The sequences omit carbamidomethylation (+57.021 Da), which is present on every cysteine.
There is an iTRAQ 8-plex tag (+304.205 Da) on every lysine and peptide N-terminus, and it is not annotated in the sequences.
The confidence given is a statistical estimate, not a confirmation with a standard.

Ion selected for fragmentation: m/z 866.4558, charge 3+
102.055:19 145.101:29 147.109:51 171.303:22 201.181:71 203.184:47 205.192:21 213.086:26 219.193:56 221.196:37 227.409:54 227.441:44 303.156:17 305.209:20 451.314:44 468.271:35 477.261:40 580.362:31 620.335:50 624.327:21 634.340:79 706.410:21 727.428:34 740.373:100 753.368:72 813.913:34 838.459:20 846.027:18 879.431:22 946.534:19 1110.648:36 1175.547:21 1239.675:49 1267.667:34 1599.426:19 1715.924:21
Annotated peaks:
451.314 → y1
580.362 → y2
727.428 → y3
468.271 → b1
1267.667 → b9
634.340 → b9^2
740.373 → b11^2
813.913 → b12^2
879.431 → b13^2
706.410 → b3-NH3
1239.675 → a9
102.055 → imm. E
305.209 → whole tag
Top candidate: YVRPGGGFEPN[Deamidated]FMLFEK
Certainty: probable, 95%
Formula: C108[13C]14H181N27[15N]2O31S
Theoretical neutral mass: 2596.3609 Da
Intensity explained: 39%
Cleavages seen: 8 of 16
Measured neutral mass: 2596.346 Da
Residues whose order the peaks leave open: V2-E9, P10-N11

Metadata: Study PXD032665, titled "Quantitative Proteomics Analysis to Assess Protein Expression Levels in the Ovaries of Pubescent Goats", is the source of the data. Source species: Capra hircus. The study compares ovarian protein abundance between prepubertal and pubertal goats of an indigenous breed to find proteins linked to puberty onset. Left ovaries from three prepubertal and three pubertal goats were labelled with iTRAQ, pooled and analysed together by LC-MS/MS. Sample conditions: strain: Anhui white goat; material: ovary; itraq mix: prepubertal and pubertal ovaries. The sample was digested using trypsin. The experiment used Q Exactive HF as its mass spectrometer.